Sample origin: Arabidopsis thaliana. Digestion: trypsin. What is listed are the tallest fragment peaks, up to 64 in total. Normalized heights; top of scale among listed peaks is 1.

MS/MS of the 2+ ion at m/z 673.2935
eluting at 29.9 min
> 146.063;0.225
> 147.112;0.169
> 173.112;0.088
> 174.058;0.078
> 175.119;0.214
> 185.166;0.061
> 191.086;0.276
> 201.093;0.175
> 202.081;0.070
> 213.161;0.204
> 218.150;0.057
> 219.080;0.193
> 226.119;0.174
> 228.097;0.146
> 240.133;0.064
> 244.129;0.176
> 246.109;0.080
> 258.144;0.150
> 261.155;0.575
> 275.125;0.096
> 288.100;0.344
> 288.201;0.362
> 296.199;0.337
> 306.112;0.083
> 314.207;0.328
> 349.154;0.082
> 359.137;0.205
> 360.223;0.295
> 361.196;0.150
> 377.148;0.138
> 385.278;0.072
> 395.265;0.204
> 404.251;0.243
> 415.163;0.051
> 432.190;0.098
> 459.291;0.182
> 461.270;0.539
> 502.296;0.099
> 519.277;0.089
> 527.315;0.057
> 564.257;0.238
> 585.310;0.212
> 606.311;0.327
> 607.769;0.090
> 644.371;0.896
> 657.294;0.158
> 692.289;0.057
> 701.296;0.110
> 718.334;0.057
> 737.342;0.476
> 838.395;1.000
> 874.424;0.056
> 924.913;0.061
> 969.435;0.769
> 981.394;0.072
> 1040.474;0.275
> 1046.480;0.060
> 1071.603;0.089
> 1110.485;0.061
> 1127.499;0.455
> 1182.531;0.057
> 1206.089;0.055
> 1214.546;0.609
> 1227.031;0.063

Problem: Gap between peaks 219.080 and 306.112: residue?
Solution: The gap comes to 87.032. The residue that fits is serine (S), residue mass 87.032.

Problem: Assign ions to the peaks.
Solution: y1 = 147.112, a2 = 191.086, b2 = 219.080, internal SSA-H2O = 228.097, internal DK = 244.129, internal SSA = 246.109, y2-H2O = 258.144, b3-H2O = 288.100, b3 = 306.112, a4 = 349.154, b4-H2O = 359.137, b4 = 377.148, y3 = 404.251, y4 = 519.277, y10++ = 564.257, y5 = 606.311, y11++ = 607.769, y6 = 737.342, y7 = 838.395, y8 = 969.435, y9 = 1040.474, y10-NH3 = 1110.485, y10 = 1127.499, y11 = 1214.546

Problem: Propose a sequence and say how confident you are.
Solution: MSSAMTMSDKEK (very high)

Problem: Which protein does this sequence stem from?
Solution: Probable alpha,alpha-trehalose-phosphate synthase [UDP-forming] 11 (TPS11, Q9ZV48), residues 498 to 509; it is shared, with other genes numbering 3.

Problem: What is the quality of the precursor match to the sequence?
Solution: The theoretical m/z is 673.2935, which gives an error of +0.1 ppm.